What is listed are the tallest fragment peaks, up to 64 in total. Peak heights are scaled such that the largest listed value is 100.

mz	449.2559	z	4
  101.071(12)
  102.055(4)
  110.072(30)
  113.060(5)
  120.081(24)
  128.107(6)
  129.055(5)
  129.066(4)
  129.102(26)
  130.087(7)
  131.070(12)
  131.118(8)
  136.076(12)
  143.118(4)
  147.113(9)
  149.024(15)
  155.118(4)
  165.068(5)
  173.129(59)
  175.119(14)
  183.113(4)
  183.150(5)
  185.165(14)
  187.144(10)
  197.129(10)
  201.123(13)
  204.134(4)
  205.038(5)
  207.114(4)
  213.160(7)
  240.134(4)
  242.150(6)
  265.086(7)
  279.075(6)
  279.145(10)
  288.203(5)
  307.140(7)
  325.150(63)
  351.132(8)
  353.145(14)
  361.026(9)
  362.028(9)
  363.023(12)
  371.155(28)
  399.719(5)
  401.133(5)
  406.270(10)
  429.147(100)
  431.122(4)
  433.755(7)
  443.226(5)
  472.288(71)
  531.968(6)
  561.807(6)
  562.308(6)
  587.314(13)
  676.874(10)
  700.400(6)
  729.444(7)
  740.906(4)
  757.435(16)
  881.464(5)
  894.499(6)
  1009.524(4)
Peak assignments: 175.12 [y1 +R] | 472.29 [y4 +PIS] | 587.31 [y5 +D] | 700.40 [y6 +I] | 676.87 [y11++] | 740.91 [y12++ +Q] | 531.97 [y13+++ +L] | 201.12 [b2 +TV] | 183.11 [b2-H2O] | 173.13 [a2] | 101.07 [imm Q] | 110.07 [imm H] | 136.08 [imm Y]
Call: TVLQYRPVHIDPISR
Match probability: 0.99
Formula: C81H132N24O22 | Calculated monoisotopic mass: 1792.9948 Da | Explained intensity: 31% | Bonds covered: 7 of 14 | Measured neutral mass: 1792.994 Da

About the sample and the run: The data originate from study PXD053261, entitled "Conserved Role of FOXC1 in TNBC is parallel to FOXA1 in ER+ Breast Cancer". Organism of origin: Homo sapiens. Experimental condition: strain: BT-549; material: cells (chromatin lysate); health: triple-negative breast cancer; medium: RPMI 1640 with 10% FBS; treatment: IgG control pull-down; extract: RIME immunoprecipitation, on-bead tryptic digest. Proteins were subjected to digestion with trypsin. These are HCD spectra acquired on Q Exactive HF.